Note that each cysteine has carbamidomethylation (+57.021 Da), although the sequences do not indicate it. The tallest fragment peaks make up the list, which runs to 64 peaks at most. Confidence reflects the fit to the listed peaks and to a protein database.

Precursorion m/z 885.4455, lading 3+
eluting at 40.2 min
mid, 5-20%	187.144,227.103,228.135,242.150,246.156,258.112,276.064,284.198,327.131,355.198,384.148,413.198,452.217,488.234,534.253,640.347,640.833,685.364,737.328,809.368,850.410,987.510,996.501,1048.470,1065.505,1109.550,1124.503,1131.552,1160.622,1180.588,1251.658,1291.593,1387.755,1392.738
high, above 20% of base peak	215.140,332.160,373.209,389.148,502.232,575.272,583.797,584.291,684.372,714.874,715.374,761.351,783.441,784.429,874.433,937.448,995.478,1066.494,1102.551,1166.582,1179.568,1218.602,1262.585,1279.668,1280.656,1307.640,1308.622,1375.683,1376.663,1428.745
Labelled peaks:
  187.14 a2
  215.14 b2
  227.10 internal PE
  276.06 internal CD
  284.20 internal GLL
  327.13 internal PDN
  355.20 y3-H2O
  373.21 y3
  389.15 internal LCD
  488.23 y4
  502.23 internal LLCD
  575.27 y5
  583.80 b11 2+
  640.35 b12 2+
  684.37 b6
  761.35 y6
  783.44 b7
  874.43 y7
  987.51 y8
  1102.55 y9
  1109.55 b10
  1166.58 b11
  1262.59 y10
  1279.67 b12
  1375.68 y11
  1392.74 b13
Assignment: ITRPTDVPDNGLLCDLLWSDPEK, 99%
PTMs: only the fixed ones
Calculated monoisotopic mass: 2653.3058 Da
Error: +3.4 ppm
Explained intensity: 55%
Stretches of unproven order: I1-T2, R3-D6, P8-N10, P21-K23

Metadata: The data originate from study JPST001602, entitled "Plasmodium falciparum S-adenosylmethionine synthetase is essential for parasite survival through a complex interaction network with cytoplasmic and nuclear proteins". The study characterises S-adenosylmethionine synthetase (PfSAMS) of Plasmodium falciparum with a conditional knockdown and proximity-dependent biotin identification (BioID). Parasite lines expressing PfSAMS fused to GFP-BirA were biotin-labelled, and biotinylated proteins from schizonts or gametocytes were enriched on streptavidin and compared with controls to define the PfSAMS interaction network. Sample details: organism: Plasmodium falciparum; strain: NF54; extract: streptavidin pull-down of biotinylated proteins; method: nanoLC-MS/MS Orbitrap Exploris 480 DDA positive mode. Proteins were subjected to digestion with trypsin. The data were collected using HCD fragmentation.